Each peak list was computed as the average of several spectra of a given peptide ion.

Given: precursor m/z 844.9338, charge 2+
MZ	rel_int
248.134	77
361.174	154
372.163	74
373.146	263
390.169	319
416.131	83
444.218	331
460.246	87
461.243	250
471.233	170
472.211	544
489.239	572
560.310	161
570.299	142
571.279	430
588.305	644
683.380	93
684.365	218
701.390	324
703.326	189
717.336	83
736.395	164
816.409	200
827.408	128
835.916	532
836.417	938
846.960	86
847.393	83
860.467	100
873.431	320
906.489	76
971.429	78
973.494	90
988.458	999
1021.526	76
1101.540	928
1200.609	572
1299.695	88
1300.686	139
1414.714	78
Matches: {"QFNVVLN(+0.98)GLDNLDAR": "99%"}
Order taken from the database: Q1-N3, N11-L12, D13-R15
Identified fragments:
  988.458 y9
  836.417 precursor-NH3++
  1101.540 b10
  588.305 b5
  489.239 b4
  1200.609 y11
  472.211 b4-NH3
  835.916 precursor-H2O++
  571.279 b5-NH3
  701.390 b6
  873.431 b8
  390.169 b3
  373.146 b3-NH3
  461.243 a4
  684.365 b6-NH3
  816.409 b7
  703.326 y6
  471.233 b4-H2O
  560.310 a5
  361.174 y3
  570.299 b5-H2O
  1300.686 y12 iso1
  683.380 b6-H2O
  1299.695 y12
  460.246 internal-FNVV
  971.429 y9-NH3
  248.134 a2
  372.163 b3-H2O

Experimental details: The biological material was derived from Zea mays. The experiment used CID for fragmentation.